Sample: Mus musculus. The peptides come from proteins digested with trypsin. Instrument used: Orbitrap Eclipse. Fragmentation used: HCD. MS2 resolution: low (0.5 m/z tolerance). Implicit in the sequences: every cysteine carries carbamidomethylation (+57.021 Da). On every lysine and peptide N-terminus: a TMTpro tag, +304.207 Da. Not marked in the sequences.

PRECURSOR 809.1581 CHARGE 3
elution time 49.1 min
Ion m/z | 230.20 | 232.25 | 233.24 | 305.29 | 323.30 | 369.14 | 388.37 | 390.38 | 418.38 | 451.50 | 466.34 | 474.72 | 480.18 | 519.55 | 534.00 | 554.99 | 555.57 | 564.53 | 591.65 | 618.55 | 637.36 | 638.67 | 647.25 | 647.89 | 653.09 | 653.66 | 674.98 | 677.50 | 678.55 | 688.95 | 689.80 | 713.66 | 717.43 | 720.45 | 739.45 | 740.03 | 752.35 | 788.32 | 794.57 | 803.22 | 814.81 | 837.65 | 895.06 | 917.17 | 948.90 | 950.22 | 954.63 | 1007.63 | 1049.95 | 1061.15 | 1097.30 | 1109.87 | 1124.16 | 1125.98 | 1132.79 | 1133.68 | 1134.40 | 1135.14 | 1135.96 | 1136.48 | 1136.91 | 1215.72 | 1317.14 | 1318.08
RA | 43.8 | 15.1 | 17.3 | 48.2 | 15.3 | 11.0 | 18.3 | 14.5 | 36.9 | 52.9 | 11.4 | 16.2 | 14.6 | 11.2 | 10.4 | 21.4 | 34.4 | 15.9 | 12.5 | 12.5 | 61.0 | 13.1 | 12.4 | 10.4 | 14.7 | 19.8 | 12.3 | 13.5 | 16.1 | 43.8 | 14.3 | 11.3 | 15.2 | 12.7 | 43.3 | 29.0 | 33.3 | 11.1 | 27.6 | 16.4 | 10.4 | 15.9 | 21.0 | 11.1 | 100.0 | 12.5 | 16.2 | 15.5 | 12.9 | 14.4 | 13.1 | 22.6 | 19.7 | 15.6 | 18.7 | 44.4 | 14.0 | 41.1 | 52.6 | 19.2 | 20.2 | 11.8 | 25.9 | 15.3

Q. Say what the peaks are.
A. 451.50 is y1 +K | 637.36 is y2 +W | 752.35 is y3 +D | 948.90 is y5 +PV | 1049.95 is y6 +T | 418.38 is b1 +L | 519.55 is b2 +T | 677.50 is b4 +GT | 1109.87 is b5 +K | 555.57 is b5^2 | 653.66 is b7^2 +PV | 688.95 is b8^2 +A | 739.45 is b9^2 +T | 788.32 is b10^2 +P | 837.65 is b11^2 +V | 895.06 is b12^2 +D | 390.38 is a1

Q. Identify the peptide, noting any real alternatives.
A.
- LTGTKPVATPVDWK: 0.99

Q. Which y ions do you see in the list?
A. y1, y2, y3, y5 and y6.

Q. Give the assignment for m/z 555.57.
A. m/z 555.57 is labelled b5^2, which refers to the first 5 residues (LTGTK), charge 2+.